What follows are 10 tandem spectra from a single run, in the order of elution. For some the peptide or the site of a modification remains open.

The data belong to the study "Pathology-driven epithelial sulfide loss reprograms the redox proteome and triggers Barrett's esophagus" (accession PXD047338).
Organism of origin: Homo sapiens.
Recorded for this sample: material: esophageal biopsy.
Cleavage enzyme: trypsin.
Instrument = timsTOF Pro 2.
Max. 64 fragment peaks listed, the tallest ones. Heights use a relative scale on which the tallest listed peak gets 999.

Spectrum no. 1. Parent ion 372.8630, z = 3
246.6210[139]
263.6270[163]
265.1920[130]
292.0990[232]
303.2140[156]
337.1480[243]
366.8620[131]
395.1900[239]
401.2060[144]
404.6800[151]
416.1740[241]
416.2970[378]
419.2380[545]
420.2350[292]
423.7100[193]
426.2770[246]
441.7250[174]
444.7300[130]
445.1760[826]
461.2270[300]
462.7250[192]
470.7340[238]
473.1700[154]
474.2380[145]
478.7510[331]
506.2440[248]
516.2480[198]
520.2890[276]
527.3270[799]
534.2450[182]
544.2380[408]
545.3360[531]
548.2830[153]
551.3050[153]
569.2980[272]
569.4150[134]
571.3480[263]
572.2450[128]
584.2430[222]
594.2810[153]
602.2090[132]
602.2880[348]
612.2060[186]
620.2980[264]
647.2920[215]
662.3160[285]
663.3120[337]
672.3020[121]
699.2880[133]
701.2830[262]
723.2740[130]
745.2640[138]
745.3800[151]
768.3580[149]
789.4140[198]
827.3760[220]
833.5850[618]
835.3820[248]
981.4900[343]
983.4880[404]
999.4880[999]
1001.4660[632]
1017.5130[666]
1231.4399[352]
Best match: VYREELKR with an aluminium ion in place of three protons (+23.958 Da); the site is not settled
Confidence: high, 90%
Other contenders: none found
Precursor neutral mass: 1115.567 Da
Annotated peaks:
246.6210[139] ?
263.6270[163] ?
265.1920[130] ?
292.0990[232] ?
303.2140[156] y2
337.1480[243] ?
366.8620[131] parent-18^3
395.1900[239] ?
401.2060[144] ?
404.6800[151] ?
416.1740[241] ?
416.2970[378] y3
419.2380[545] b3
420.2350[292] ?
423.7100[193] ?
426.2770[246] ?
441.7250[174] ?
444.7300[130] ?
445.1760[826] ?
461.2270[300] ?
462.7250[192] b7-18^2
470.7340[238] ?
473.1700[154] YRE[Cation:Al] internal
474.2380[145] ?
478.7510[331] ?
506.2440[248] ?
516.2480[198] ?
520.2890[276] ?
527.3270[799] y4-18
534.2450[182] ?
544.2380[408] ?
545.3360[531] y4
548.2830[153] ?
551.3050[153] ?
569.2980[272] ?
569.4150[134] ?
571.3480[263] ?
572.2450[128] b4
584.2430[222] ?
594.2810[153] ?
602.2090[132] ?
602.2880[348] ?
612.2060[186] ?
620.2980[264] ?
647.2920[215] ?
662.3160[285] ?
663.3120[337] ?
672.3020[121] ?
699.2880[133] ?
701.2830[262] b5
723.2740[130] ?
745.2640[138] ?
745.3800[151] ?
768.3580[149] ?
789.4140[198] ?
827.3760[220] ?
833.5850[618] ?
835.3820[248] ?
981.4900[343] ?
983.4880[404] ?
999.4880[999] y7-18
1001.4660[632] ?
1017.5130[666] y7
1231.4399[352] ?

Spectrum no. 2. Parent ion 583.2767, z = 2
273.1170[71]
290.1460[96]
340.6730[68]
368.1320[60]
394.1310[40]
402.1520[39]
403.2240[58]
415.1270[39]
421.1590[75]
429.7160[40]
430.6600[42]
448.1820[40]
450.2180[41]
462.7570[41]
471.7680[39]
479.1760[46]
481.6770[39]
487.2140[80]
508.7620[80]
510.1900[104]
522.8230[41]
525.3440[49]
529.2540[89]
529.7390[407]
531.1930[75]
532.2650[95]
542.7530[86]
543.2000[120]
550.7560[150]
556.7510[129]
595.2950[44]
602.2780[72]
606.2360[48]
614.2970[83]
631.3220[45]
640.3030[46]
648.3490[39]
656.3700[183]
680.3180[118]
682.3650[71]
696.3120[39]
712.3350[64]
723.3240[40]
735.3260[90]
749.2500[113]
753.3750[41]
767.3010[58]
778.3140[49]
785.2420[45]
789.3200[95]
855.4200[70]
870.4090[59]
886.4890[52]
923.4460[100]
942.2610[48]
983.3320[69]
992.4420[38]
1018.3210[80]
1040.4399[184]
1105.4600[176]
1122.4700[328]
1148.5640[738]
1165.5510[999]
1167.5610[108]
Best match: NQKDPGVLDR plus an aluminium ion in place of three protons (+23.958 Da), site not determined
Confidence: very low, 30%
Other contenders: none found
Precursor neutral mass: 1164.539 Da
Annotated peaks:
273.1170[71] y2-17
290.1460[96] y2
340.6730[68] ?
368.1320[60] ?
394.1310[40] ?
402.1520[39] ?
403.2240[58] y3
415.1270[39] ?
421.1590[75] ?
429.7160[40] ?
430.6600[42] ?
448.1820[40] ?
450.2180[41] ?
462.7570[41] ?
471.7680[39] ?
479.1760[46] ?
481.6770[39] ?
487.2140[80] b9-18^2
508.7620[80] ?
510.1900[104] b4
522.8230[41] ?
525.3440[49] ?
529.2540[89] ?
529.7390[407] ?
531.1930[75] ?
532.2650[95] ?
542.7530[86] ?
543.2000[120] ?
550.7560[150] ?
556.7510[129] ?
595.2950[44] ?
602.2780[72] ?
606.2360[48] ?
614.2970[83] ?
631.3220[45] ?
640.3030[46] ?
648.3490[39] ?
656.3700[183] y6
680.3180[118] ?
682.3650[71] ?
696.3120[39] ?
712.3350[64] ?
723.3240[40] ?
735.3260[90] ?
749.2500[113] ?
753.3750[41] ?
767.3010[58] ?
778.3140[49] ?
785.2420[45] ?
789.3200[95] ?
855.4200[70] ?
870.4090[59] ?
886.4890[52] ?
923.4460[100] y8
942.2610[48] ?
983.3320[69] ?
992.4420[38] ?
1018.3210[80] ?
1040.4399[184] ?
1105.4600[176] ?
1122.4700[328] ?
1148.5640[738] ?
1165.5510[999] parent
1167.5610[108] ?

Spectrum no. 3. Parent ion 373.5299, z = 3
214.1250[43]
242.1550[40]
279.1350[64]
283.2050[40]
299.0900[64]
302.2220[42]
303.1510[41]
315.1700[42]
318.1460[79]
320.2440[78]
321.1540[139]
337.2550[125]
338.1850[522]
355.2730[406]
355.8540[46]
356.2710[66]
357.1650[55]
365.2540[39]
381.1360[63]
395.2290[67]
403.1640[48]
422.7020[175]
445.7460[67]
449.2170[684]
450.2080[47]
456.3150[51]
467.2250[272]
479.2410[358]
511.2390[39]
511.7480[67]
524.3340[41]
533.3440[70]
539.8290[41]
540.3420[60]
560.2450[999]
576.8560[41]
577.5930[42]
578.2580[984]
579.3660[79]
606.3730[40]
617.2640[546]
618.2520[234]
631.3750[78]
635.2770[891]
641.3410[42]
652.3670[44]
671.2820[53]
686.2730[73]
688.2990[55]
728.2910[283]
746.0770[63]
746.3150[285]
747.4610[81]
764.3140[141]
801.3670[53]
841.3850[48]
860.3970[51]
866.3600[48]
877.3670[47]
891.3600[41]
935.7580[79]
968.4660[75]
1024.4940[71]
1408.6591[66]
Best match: KLLEGE[Dehydrated]EYR
Confidence: high, 85%
Other contenders: none found
Mods: dehydration on E6; Elemental formula: C50H79N13O16; Intensity explained: 65%; Backbone bonds with an ion: 5 of 8; Precursor neutral mass: 1117.568 Da
Annotated peaks:
214.1250[43] ?
242.1550[40] ?
279.1350[64] ?
283.2050[40] ?
299.0900[64] ?
302.2220[42] ?
303.1510[41] ?
315.1700[42] ?
318.1460[79] y5^2
320.2440[78] ?
321.1540[139] y2-17
337.2550[125] b3-18
338.1850[522] y2
355.2730[406] b3
355.8540[46] ?
356.2710[66] ?
357.1650[55] ?
365.2540[39] ?
381.1360[63] ?
395.2290[67] ?
403.1640[48] ?
422.7020[175] ?
445.7460[67] ?
449.2170[684] y3-18
450.2080[47] ?
456.3150[51] ?
467.2250[272] y3
479.2410[358] ?
511.2390[39] ?
511.7480[67] ?
524.3340[41] ?
533.3440[70] ?
539.8290[41] ?
540.3420[60] ?
560.2450[999] y4-18
576.8560[41] ?
577.5930[42] ?
578.2580[984] y4
579.3660[79] ?
606.3730[40] ?
617.2640[546] y5-18
618.2520[234] y5-17
631.3750[78] ?
635.2770[891] y5
641.3410[42] ?
652.3670[44] b6
671.2820[53] ?
686.2730[73] ?
688.2990[55] ?
728.2910[283] ?
746.0770[63] ?
746.3150[285] y6-18
747.4610[81] ?
764.3140[141] y6
801.3670[53] ?
841.3850[48] ?
860.3970[51] ?
866.3600[48] ?
877.3670[47] ?
891.3600[41] ?
935.7580[79] ?
968.4660[75] ?
1024.4940[71] ?
1408.6591[66] ?

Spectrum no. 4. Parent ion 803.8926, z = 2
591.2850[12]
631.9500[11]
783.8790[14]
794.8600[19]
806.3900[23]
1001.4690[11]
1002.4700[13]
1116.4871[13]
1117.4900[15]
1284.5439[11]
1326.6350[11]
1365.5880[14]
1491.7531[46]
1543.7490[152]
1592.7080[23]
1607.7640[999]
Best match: DVRW[Oxidation]PTETDVSSAK
Confidence: very low, 30%
Other contenders: none found
Precursor neutral mass: 1605.771 Da
Annotated peaks:
591.2850[12] ?
631.9500[11] ?
783.8790[14] ?
794.8600[19] ?
806.3900[23] ?
1001.4690[11] b8
1002.4700[13] b8 isotope
1116.4871[13] b9
1117.4900[15] b9 isotope
1284.5439[11] ?
1326.6350[11] ?
1365.5880[14] ?
1491.7531[46] y13
1543.7490[152] ?
1592.7080[23] ?
1607.7640[999] ?

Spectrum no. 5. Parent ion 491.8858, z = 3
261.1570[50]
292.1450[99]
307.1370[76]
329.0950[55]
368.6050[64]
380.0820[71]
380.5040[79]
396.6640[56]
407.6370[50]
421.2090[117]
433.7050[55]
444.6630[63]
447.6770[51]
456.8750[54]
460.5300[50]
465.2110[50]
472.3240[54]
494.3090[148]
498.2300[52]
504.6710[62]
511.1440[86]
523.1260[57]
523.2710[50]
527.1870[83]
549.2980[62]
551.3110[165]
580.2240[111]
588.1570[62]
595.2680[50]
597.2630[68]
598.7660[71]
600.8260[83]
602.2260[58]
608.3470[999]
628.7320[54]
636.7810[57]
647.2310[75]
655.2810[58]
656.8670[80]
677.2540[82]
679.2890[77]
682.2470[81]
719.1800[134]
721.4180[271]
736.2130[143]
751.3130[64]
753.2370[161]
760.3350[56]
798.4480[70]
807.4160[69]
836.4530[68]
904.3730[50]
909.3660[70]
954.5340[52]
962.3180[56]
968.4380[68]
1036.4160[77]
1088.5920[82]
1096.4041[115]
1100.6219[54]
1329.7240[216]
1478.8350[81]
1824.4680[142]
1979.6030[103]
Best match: NAGNEQDLGIQYK with an aluminium ion in place of three protons (+23.958 Da); the site is not settled
Confidence: low, 40%
Other contenders: none found
Precursor neutral mass: 1472.636 Da
Annotated peaks:
261.1570[50] ?
292.1450[99] ?
307.1370[76] ?
329.0950[55] ?
368.6050[64] ?
380.0820[71] ?
380.5040[79] ?
396.6640[56] ?
407.6370[50] ?
421.2090[117] y3-17
433.7050[55] ?
444.6630[63] ?
447.6770[51] ?
456.8750[54] ?
460.5300[50] ?
465.2110[50] ?
472.3240[54] ?
494.3090[148] ?
498.2300[52] ?
504.6710[62] ?
511.1440[86] ?
523.1260[57] ?
523.2710[50] ?
527.1870[83] ?
549.2980[62] ?
551.3110[165] y4
580.2240[111] ?
588.1570[62] ?
595.2680[50] ?
597.2630[68] ?
598.7660[71] ?
600.8260[83] ?
602.2260[58] ?
608.3470[999] y5
628.7320[54] ?
636.7810[57] ?
647.2310[75] ?
655.2810[58] ?
656.8670[80] ?
677.2540[82] ?
679.2890[77] ?
682.2470[81] ?
719.1800[134] ?
721.4180[271] y6
736.2130[143] b7-17
751.3130[64] ?
753.2370[161] b7
760.3350[56] ?
798.4480[70] ?
807.4160[69] ?
836.4530[68] y7
904.3730[50] ?
909.3660[70] ?
954.5340[52] ?
962.3180[56] ?
968.4380[68] ?
1036.4160[77] b10
1088.5920[82] ?
1096.4041[115] ?
1100.6219[54] ?
1329.7240[216] ?
1478.8350[81] ?
1824.4680[142] ?
1979.6030[103] ?

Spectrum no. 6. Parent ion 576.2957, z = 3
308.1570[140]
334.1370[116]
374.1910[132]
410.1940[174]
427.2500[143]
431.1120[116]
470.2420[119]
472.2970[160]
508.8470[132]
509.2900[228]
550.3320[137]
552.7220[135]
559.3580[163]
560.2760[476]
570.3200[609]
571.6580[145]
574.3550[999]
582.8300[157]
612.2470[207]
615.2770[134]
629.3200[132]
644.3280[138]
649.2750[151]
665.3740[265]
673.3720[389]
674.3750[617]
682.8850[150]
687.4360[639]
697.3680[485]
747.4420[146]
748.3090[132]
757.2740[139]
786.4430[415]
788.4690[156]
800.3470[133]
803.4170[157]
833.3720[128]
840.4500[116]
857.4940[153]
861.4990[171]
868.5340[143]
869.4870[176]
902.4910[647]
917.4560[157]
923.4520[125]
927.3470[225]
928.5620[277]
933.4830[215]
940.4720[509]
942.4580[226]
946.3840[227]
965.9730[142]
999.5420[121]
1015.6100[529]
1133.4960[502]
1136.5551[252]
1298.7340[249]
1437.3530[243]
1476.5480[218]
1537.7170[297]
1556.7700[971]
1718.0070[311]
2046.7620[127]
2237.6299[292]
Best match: GLM[Dioxidation]SSGM[Oxidation]SQLIGLKEK
Confidence: low, 40%
Other contenders: none found
Precursor neutral mass: 1725.865 Da
Annotated peaks:
308.1570[140] ?
334.1370[116] b3
374.1910[132] ?
410.1940[174] ?
427.2500[143] ?
431.1120[116] ?
470.2420[119] ?
472.2970[160] ?
508.8470[132] ?
509.2900[228] ?
550.3320[137] ?
552.7220[135] ?
559.3580[163] ?
560.2760[476] ?
570.3200[609] ?
571.6580[145] ?
574.3550[999] y5
582.8300[157] ?
612.2470[207] ?
615.2770[134] ?
629.3200[132] ?
644.3280[138] ?
649.2750[151] ?
665.3740[265] ?
673.3720[389] ?
674.3750[617] ?
682.8850[150] ?
687.4360[639] y6
697.3680[485] y13^2
747.4420[146] ?
748.3090[132] ?
757.2740[139] ?
786.4430[415] ?
788.4690[156] ?
800.3470[133] ?
803.4170[157] ?
833.3720[128] ?
840.4500[116] ?
857.4940[153] ?
861.4990[171] ?
868.5340[143] ?
869.4870[176] ?
902.4910[647] ?
917.4560[157] ?
923.4520[125] ?
927.3470[225] b9
928.5620[277] ?
933.4830[215] ?
940.4720[509] ?
942.4580[226] ?
946.3840[227] ?
965.9730[142] ?
999.5420[121] ?
1015.6100[529] y9
1133.4960[502] ?
1136.5551[252] ?
1298.7340[249] ?
1437.3530[243] ?
1476.5480[218] ?
1537.7170[297] ?
1556.7700[971] y14
1718.0070[311] ?
2046.7620[127] ?
2237.6299[292] ?

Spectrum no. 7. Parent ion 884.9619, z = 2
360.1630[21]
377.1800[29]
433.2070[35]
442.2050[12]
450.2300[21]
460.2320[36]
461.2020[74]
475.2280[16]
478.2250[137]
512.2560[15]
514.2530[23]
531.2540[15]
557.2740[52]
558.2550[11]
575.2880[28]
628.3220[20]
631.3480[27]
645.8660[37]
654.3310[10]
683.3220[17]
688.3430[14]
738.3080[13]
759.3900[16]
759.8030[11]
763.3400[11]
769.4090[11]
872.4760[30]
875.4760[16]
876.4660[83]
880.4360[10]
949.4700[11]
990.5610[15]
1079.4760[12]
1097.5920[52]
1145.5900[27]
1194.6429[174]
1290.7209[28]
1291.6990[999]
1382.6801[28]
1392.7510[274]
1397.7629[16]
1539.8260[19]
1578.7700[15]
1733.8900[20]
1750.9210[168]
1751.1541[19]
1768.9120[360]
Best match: QTFTPPPQLQQ[Deamidated]QQVK
Confidence: very low, 35%
Other contenders: QTFTPPPQLQQQQ[Deamidated]VK, very low, 30%; QTFTPPPQLQQQ[Deamidated]QVK, very low, 30%; QTFTPPPQLQ[Deamidated]QQQVK, very low, 5%
Too few site-determining ions to place the modification firmly.
Precursor neutral mass: 1767.909 Da
Annotated peaks (top candidate):
360.1630[21] ?
377.1800[29] b3
433.2070[35] ?
442.2050[12] ?
450.2300[21] a4
460.2320[36] ?
461.2020[74] b4-17
475.2280[16] ?
478.2250[137] b4
512.2560[15] ?
514.2530[23] ?
531.2540[15] ?
557.2740[52] b5-18
558.2550[11] b5-17
575.2880[28] b5
628.3220[20] ?
631.3480[27] y5
645.8660[37] ?
654.3310[10] b6-18
683.3220[17] ?
688.3430[14] ?
738.3080[13] ?
759.3900[16] y6
759.8030[11] ?
763.3400[11] ?
769.4090[11] ?
872.4760[30] y7
875.4760[16] ?
876.4660[83] parent-17^2
880.4360[10] b8-17
949.4700[11] ?
990.5610[15] ?
1079.4760[12] ?
1097.5920[52] y9
1145.5900[27] ?
1194.6429[174] y10
1290.7209[28] ?
1291.6990[999] y11
1382.6801[28] ?
1392.7510[274] y12
1397.7629[16] ?
1539.8260[19] y13
1578.7700[15] ?
1733.8900[20] ?
1750.9210[168] ?
1751.1541[19] ?
1768.9120[360] parent

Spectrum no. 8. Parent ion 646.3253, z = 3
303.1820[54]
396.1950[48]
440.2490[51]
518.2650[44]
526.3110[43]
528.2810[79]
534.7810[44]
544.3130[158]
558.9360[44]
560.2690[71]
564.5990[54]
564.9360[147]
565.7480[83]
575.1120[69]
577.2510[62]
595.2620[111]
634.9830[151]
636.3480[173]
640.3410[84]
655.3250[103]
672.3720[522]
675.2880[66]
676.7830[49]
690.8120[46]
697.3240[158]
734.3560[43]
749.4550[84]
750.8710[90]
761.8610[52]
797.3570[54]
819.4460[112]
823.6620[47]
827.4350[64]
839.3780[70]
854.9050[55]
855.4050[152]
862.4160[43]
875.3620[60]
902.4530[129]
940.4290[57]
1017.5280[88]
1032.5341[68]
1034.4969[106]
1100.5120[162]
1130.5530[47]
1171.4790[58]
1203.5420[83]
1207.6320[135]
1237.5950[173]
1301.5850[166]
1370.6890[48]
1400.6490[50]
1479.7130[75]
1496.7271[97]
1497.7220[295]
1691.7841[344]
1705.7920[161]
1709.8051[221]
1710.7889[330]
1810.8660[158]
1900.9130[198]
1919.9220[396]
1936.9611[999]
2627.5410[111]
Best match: KVPDPVLEESFQQLQR plus an aluminium ion in place of three protons (+23.958 Da), site not determined
Confidence: high, 90%
Other contenders: none found
Precursor neutral mass: 1935.954 Da
Annotated peaks:
303.1820[54] y2
396.1950[48] ?
440.2490[51] b4
518.2650[44] y8^2
526.3110[43] y4-18
528.2810[79] ?
534.7810[44] ?
544.3130[158] y4
558.9360[44] ?
560.2690[71] ?
564.5990[54] ?
564.9360[147] ?
565.7480[83] ?
575.1120[69] ?
577.2510[62] ?
595.2620[111] ?
634.9830[151] ?
636.3480[173] ?
640.3410[84] ?
655.3250[103] ?
672.3720[522] y5
675.2880[66] PDPVLE[Cation:Al] internal
676.7830[49] ?
690.8120[46] ?
697.3240[158] b12^2
734.3560[43] ?
749.4550[84] b7
750.8710[90] ?
761.8610[52] ?
797.3570[54] ?
819.4460[112] y6
823.6620[47] ?
827.4350[64] ?
839.3780[70] ?
854.9050[55] ?
855.4050[152] y14^2
862.4160[43] ?
875.3620[60] ?
902.4530[129] b8
940.4290[57] ?
1017.5280[88] y8-18
1032.5341[68] ?
1034.4969[106] ?
1100.5120[162] b10-18
1130.5530[47] ?
1171.4790[58] y9-17
1203.5420[83] ?
1207.6320[135] ?
1237.5950[173] ?
1301.5850[166] y10
1370.6890[48] ?
1400.6490[50] y11
1479.7130[75] y12-18
1496.7271[97] ?
1497.7220[295] y12
1691.7841[344] y14-18
1705.7920[161] ?
1709.8051[221] y14
1710.7889[330] ?
1810.8660[158] ?
1900.9130[198] ?
1919.9220[396] ?
1936.9611[999] parent
2627.5410[111] ?

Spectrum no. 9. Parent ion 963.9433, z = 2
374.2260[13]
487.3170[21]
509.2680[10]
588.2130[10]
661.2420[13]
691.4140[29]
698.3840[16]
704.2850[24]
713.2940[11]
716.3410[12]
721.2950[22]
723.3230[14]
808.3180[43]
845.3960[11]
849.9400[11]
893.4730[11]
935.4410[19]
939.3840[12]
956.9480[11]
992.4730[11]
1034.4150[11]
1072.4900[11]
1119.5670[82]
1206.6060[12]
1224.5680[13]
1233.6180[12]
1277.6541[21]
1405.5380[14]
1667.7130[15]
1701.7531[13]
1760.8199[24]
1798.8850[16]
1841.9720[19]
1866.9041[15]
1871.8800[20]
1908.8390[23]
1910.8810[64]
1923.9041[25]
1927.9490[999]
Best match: GPAFNM[Dioxidation]ASPESDFGINLK
Confidence: high, 90%
Other contenders: none found
Mods: dioxidation on M6; Elemental formula: C84H127N21O29S; Intensity explained: 17%; Backbone bonds with an ion: 9 of 17; Precursor neutral mass: 1925.872 Da
Annotated peaks:
374.2260[13] ?
487.3170[21] y4
509.2680[10] ?
588.2130[10] ?
661.2420[13] ?
691.4140[29] y6
698.3840[16] ?
704.2850[24] ?
713.2940[11] ?
716.3410[12] ?
721.2950[22] b7
723.3230[14] ?
808.3180[43] b8
845.3960[11] ?
849.9400[11] ?
893.4730[11] y8
935.4410[19] y17^2
939.3840[12] ?
956.9480[11] ?
992.4730[11] ?
1034.4150[11] b10
1072.4900[11] ?
1119.5670[82] y10
1206.6060[12] y11
1224.5680[13] ?
1233.6180[12] ?
1277.6541[21] y12
1405.5380[14] ?
1667.7130[15] b16
1701.7531[13] y15
1760.8199[24] ?
1798.8850[16] ?
1841.9720[19] ?
1866.9041[15] ?
1871.8800[20] ?
1908.8390[23] ?
1910.8810[64] ?
1923.9041[25] ?
1927.9490[999] ?

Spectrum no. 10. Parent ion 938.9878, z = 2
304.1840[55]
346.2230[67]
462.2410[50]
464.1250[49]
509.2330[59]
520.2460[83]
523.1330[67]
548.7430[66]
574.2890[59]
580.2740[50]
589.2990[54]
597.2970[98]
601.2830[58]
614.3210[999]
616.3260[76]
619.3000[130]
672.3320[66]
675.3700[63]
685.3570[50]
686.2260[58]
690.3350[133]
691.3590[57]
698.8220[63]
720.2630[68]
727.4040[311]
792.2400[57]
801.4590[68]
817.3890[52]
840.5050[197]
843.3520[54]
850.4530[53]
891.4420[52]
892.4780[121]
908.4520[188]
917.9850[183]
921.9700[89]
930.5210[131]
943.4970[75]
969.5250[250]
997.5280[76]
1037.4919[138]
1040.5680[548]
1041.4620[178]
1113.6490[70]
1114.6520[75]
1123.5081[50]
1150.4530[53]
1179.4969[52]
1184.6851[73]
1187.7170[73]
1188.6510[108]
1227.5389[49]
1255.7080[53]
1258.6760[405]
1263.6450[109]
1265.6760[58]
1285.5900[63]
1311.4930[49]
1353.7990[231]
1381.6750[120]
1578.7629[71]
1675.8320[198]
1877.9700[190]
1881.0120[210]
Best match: TIDW[Trp->Kynurenin]VAFAEIIPQNQK
Confidence: high, 85%
Other contenders: none found
Mods: oxidation to kynurenine on W4; Elemental formula: C86H133N21O26; Intensity explained: 48%; Backbone bonds with an ion: 8 of 15; Precursor neutral mass: 1875.961 Da
Annotated peaks:
304.1840[55] ?
346.2230[67] ?
462.2410[50] ?
464.1250[49] ?
509.2330[59] ?
520.2460[83] b4
523.1330[67] ?
548.7430[66] ?
574.2890[59] ?
580.2740[50] ?
589.2990[54] ?
597.2970[98] y5-17
601.2830[58] b5-18
614.3210[999] y5
616.3260[76] ?
619.3000[130] b5
672.3320[66] b6-18
675.3700[63] ?
685.3570[50] ?
686.2260[58] ?
690.3350[133] b6
691.3590[57] ?
698.8220[63] ?
720.2630[68] ?
727.4040[311] y6
792.2400[57] ?
801.4590[68] ?
817.3890[52] ?
840.5050[197] y7
843.3520[54] ?
850.4530[53] ?
891.4420[52] ?
892.4780[121] ?
908.4520[188] b8
917.9850[183] ?
921.9700[89] ?
930.5210[131] ?
943.4970[75] ?
969.5250[250] y8
997.5280[76] ?
1037.4919[138] b9
1040.5680[548] y9
1041.4620[178] ?
1113.6490[70] ?
1114.6520[75] ?
1123.5081[50] ?
1150.4530[53] ?
1179.4969[52] ?
1184.6851[73] ?
1187.7170[73] ?
1188.6510[108] ?
1227.5389[49] ?
1255.7080[53] ?
1258.6760[405] y11
1263.6450[109] b11
1265.6760[58] ?
1285.5900[63] ?
1311.4930[49] ?
1353.7990[231] ?
1381.6750[120] ?
1578.7629[71] ?
1675.8320[198] ?
1877.9700[190] ?
1881.0120[210] ?